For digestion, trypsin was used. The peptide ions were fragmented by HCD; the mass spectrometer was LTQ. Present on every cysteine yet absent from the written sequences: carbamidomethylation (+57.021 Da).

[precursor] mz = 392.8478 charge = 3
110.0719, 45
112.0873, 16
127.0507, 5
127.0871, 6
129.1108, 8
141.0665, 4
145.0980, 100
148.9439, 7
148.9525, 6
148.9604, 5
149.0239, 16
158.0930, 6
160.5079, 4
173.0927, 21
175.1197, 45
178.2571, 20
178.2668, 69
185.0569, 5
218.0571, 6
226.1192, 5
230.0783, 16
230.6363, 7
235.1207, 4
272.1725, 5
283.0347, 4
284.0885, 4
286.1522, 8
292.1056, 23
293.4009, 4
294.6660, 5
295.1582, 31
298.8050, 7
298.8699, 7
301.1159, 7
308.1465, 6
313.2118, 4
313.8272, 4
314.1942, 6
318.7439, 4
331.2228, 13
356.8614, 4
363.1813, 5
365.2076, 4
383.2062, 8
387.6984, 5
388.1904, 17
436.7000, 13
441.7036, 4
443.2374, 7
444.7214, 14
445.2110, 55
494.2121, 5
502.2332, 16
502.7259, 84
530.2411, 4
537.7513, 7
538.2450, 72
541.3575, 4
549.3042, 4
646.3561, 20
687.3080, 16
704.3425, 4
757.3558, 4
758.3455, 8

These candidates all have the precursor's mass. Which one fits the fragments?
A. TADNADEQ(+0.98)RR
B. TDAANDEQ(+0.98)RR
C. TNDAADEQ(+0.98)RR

Select A (TADNADEQ(+0.98)RR). The number of matched b and y ions is 10 for A, 7 for B and 7 for C.

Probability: 99%
Peak labels: 112.09 (immonium R-NH3), 145.10 (a2), 158.09 (y1-NH3), 173.09 (b2), 175.12 (y1), 230.08 (int. DN), 230.64 (y3²⁺), 286.15 (y4-H2O²⁺), 295.16 (y4²⁺), 301.12 (int. ADN), 313.21 (y2-H2O), 314.19 (y2-NH3), 331.22 (y2), 388.19 (y6²⁺), 436.70 (y7-NH3²⁺), 443.24 (y3-NH3), 445.21 (y7²⁺), 494.21 (y8-NH3²⁺), 502.73 (y8²⁺), 538.25 (y9²⁺), 687.31 (y5-NH3), 704.34 (y5), 757.36 (y6-H2O), 758.35 (y6-NH3)